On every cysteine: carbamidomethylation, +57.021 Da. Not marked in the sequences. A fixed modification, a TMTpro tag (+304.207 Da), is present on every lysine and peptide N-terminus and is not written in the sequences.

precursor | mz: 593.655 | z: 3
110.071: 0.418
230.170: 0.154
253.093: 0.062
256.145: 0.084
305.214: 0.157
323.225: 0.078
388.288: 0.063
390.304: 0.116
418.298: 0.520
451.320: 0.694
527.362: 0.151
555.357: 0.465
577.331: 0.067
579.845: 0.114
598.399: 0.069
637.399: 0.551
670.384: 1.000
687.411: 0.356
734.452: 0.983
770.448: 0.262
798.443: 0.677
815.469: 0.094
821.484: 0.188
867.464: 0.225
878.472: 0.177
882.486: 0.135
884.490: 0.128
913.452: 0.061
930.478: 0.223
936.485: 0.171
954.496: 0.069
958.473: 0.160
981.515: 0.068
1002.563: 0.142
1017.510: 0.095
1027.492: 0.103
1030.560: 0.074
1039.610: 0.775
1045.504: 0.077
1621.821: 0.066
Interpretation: LHDQCSPWK [confident, 99%]
Mods: only the fixed ones
Chemical formula: C67[13C]14H125N17[15N]4O21S
Backbone bonds with an ion: 8 of 8
Residues the ladder does not order: none
Identified fragments: {"b(3)": 670.384, "y(3)": 734.452, "y(1)": 451.320, "b(4)": 798.443, "y(2)": 637.399, "b(1)": 418.298, "b(2)": 555.357, "imm(H)": 110.071, "a(4)": 770.448, "a(5)": 930.478, "y(4)": 821.484, "b(5)": 958.473, "intact tag": 305.214, "a(2)": 527.362, "a(1)": 390.304, "b(6)-18": 1027.492, "a(6)": 1017.510, "b(6)": 1045.504, "y(5)": 981.515, "HD internal": 253.093}

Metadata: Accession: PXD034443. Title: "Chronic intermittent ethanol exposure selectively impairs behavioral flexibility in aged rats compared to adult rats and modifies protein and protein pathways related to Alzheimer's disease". The origin of the sample is Rattus norvegicus. Experimental condition: material: hippocampus; time: young adult (8 weeks old at start); tmt mix: ethanol gavage and water gavage rats; fraction: 8. Proteins were proteolysed with trypsin. MS instrument: Q Exactive HF.